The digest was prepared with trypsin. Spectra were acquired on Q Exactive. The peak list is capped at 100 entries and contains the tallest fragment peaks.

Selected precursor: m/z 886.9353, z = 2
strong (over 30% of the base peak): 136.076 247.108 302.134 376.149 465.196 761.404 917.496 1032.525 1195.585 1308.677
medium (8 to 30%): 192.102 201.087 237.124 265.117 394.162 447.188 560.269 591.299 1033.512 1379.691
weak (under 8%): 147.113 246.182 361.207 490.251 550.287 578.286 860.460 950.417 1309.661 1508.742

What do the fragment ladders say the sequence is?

For the precursor at m/z 886.9353 in charge state 2+, the neutral mass is 1771.856 Da.

Series: y; read from: C-terminus; start: water plus a proton (19.018):
y1 147.113: +128.095 = K
y2 246.182: +99.069 = V
y3 361.207: +115.025 = D
y4 490.251: +129.044 = E
y5 591.299: +101.048 = T
y7 761.404: +170.105 = maybe A + V, or G + L/I; order not shown
y8 860.460: +99.056 = V
y9 917.496: +57.036 = G
y10 1032.525: +115.029 = D
y11 1195.585: +163.060 = Y
y12 1308.677: +113.092 = L/I
y14 1508.742: +200.065 = maybe A + E; order not shown
Final y -> MH+: 264.12 = maybe T + Y; order not shown

Reading the b ions from the N-terminus, with a proton (1.007) as the start:
b2 265.117: +264.110 = maybe T + Y; order not shown
b3 394.162: +129.045 = E
b4 465.196: +71.034 = A
b5 578.286: +113.090 = L/I

Together the steps give [264.110]EALYDGV[170.105]TEDVK, with each open stretch written as its mass. Any L could be I.

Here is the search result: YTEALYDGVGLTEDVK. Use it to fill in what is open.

264.110: YT, 264.111 by calculation
170.105: GL, 170.106 by calculation
The whole peptide comes to 1771.852 Da, against 1771.856 measured.

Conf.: almost certain, 99%
Peak labels:
| m/z | ion |
|---|---|
| 1195.585 | y11 |
| 1032.525 | y10 |
| 917.496 | y9 |
| 302.134 | int TEA |
| 761.404 | y7 |
| 136.076 | Imm-Y |
| 465.196 | b4 |
| 1308.677 | y12 |
| 247.108 | b2-H2O |
| 376.149 | b3-H2O |
| 237.124 | a2 |
| 591.299 | y5 |
| 265.117 | b2 |
| 1379.691 | y13 |
| 394.162 | b3 |
| 447.188 | b4-H2O |
| 201.087 | int EA |
| 560.269 | b5-H2O |
| 246.182 | y2 |
| 550.287 | a5 |
| 490.251 | y4 |
| 361.207 | y3 |
| 860.460 | y8 |
| 578.286 | b5 |
| 1508.742 | y14 |
| 147.113 | y1 |